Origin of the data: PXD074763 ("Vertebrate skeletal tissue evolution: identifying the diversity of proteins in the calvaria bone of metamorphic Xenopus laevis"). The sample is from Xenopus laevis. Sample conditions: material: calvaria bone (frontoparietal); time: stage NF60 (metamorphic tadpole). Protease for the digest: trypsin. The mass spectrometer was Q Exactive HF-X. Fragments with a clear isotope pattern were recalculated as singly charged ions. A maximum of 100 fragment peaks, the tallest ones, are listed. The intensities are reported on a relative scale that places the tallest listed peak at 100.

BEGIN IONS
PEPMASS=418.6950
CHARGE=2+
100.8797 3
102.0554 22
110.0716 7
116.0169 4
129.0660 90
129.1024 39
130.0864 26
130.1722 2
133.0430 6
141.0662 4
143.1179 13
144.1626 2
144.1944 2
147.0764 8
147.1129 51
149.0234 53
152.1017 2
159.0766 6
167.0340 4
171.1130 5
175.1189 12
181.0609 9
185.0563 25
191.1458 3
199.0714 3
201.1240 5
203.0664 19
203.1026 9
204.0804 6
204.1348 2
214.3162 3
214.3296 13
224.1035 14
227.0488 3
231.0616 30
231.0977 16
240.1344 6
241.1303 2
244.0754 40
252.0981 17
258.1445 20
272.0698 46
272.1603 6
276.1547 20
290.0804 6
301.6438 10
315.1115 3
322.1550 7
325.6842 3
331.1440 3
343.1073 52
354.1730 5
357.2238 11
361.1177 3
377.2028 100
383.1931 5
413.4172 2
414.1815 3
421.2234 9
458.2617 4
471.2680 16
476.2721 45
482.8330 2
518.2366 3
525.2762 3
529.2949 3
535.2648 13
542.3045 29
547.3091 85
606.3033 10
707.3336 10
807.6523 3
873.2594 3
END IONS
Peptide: EC(+57.02)AVTEK
P(correct): 99%
Theoretical neutral mass: 835.3746 Da; Error: +1.0 ppm; Matched intensity: 53%
Matched peaks:
102.0554 → a(1)
129.1024 → y(1)-H2O
130.0864 → y(1)-NH3
133.0430 → C(cam) immonium
143.1179 → internal AV-CO
147.1129 → y(1)
171.1130 → internal AV
201.1240 → internal VT
203.1026 → internal TE-CO
231.0977 → internal TE
258.1445 → y(2)-H2O
272.0698 → b(2)-H2O
272.1603 → internal AVT
276.1547 → y(2)
290.0804 → b(2)
331.1440 → internal C(+57.02)AV
343.1073 → b(3)-H2O
354.1730 → y(6)^2
361.1177 → b(3)
377.2028 → y(3)
458.2617 → y(4)-H2O
476.2721 → y(4)
529.2949 → y(5)-H2O
547.3091 → y(5)
707.3336 → y(6)